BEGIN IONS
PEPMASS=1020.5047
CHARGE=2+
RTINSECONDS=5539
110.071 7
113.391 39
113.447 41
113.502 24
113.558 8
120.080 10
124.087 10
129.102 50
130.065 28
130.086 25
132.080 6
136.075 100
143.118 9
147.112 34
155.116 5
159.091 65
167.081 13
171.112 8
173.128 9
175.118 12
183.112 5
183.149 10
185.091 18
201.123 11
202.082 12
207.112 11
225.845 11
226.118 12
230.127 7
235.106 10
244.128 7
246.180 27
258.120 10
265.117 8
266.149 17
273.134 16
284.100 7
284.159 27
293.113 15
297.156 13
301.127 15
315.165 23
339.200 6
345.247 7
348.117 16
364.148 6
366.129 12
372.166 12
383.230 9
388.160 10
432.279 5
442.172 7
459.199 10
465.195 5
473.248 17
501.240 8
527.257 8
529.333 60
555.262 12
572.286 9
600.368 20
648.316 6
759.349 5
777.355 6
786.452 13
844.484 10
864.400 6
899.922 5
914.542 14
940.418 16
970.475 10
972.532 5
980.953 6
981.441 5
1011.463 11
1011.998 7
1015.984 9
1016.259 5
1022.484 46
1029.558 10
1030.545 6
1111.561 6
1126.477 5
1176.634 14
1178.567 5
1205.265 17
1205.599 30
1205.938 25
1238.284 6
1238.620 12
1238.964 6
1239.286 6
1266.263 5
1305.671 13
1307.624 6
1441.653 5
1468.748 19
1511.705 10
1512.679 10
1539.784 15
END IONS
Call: LSNWAYEFDKWAPSVVK [high]
Modifications: none; Chemical formula: C98H138N22O26; Monoisotopic mass: 2039.0153 Da; Precursor error: -10.0 ppm; Cleavages seen: 15 of 16; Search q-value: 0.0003; From protein: SWI/SNF-related matrix-associated actin-dependent regulator of chromatin subfamily A member 4 (SMARCA4, P51532); Location: 815-831; Precursor neutral mass: 2038.995 Da; Cleavage: one end was not made by the enzyme; Order taken from the database: L1-S2
Fragment annotation:
  120.080 imm. F
  129.102 y1-H2O
  130.086 y1-NH3
  136.075 imm. Y
  147.112 y1
  159.091 imm. W
  167.081 int PS-H2O
  173.128 a2
  183.112 b2-H2O
  185.091 int PS
  201.123 b2
  202.082 int SN
  207.112 int AY-CO
  235.106 int AY
  244.128 int DK
  246.180 y2
  265.117 int YE-CO
  266.149 int PSV-H2O
  273.134 int NW-CO
  284.159 int PSV
  293.113 int YE
  297.156 b3-H2O
  301.127 int NW
  315.165 b3
  345.247 y3
  364.148 int AYE
  372.166 int NWA
  383.230 int PSVV
  388.160 int SNW
  432.279 y4
  459.199 int SNWA
  473.248 a4
  501.240 b4
  529.333 y5
  555.262 b5-NH3
  572.286 b5
  600.368 y6
  786.452 y7
  864.400 b7
  914.542 y8
  1011.463 b8
  1011.998 precursor-NH3++
  1029.558 y9
  1126.477 b9
  1176.634 y10
  1305.671 y11
  1468.748 y12
  1511.705 b12
  1539.784 y13

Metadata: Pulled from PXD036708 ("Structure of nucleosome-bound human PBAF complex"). organism=Homo sapiens. Conditions of this sample: strain: Expi293F; material: purified recombinant PBAF complex bound to acetylated nucleosome; treatment: DSS cross-linking with ADP-BeF3. Protease for the digest: trypsin. The instrument in this experiment was Q Exactive; ions were fragmented by HCD.